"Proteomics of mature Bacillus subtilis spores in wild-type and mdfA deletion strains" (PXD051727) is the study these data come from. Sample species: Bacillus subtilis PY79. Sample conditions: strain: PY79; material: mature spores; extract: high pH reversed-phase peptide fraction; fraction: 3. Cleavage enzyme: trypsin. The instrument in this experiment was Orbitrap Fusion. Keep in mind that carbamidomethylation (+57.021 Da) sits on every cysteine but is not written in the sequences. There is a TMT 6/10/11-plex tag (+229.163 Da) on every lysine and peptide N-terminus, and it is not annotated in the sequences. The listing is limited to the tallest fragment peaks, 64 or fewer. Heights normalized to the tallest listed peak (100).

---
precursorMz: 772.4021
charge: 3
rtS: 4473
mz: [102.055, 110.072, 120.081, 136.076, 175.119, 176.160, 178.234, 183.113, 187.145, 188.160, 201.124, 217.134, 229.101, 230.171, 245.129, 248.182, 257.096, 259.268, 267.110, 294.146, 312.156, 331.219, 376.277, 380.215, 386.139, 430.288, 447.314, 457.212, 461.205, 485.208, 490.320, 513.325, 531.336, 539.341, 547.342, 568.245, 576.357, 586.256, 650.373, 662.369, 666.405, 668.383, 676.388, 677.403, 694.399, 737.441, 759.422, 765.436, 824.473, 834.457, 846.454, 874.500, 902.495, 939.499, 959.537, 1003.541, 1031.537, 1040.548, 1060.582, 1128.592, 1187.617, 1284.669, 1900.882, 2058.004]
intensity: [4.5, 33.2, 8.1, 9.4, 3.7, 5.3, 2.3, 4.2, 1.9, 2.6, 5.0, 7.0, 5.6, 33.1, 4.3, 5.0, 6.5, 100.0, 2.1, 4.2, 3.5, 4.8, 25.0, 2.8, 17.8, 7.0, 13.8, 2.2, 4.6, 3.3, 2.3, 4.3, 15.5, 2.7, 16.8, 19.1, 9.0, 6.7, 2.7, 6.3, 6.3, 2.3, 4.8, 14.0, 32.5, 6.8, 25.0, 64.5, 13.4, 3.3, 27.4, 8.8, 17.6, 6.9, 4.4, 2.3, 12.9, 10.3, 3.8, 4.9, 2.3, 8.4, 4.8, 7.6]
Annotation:
376.277 y1 +K
447.314 y2 +A
576.357 y3 +E
677.403 y4 +T
824.473 y5 +F
939.499 y6 +D
1040.548 y7 +T
1187.617 y8 +F
1284.669 y9 +P
331.219 b1 +T
430.288 b2 +V
531.336 b3 +T
694.399 b4 +Y
765.436 b5 +A
902.495 b6 +H
1031.537 b7 +E
1128.592 b8 +P
513.325 b3-H2O
676.388 b4-H2O
666.405 a4
737.441 a5
874.500 a6
1003.541 a7
183.113 int VT-H2O
201.124 int VT
217.134 int PF-CO
245.129 int PF
267.110 int HE
461.205 int PFTD
102.055 E immonium
110.072 H immonium
120.081 F immonium
136.076 Y immonium
230.171 tag ion
Suggested sequence: TVTYAHEPFTDFTEAK - confident
Formula: C101[13C]8H161N21[15N]2O32
Calculated monoisotopic mass: 2314.1887 Da
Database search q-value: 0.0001
Protein: 1-pyrroline-5-carboxylate dehydrogenase (rocA, P39634)
Location: 2-17
Residues the ladder does not order: none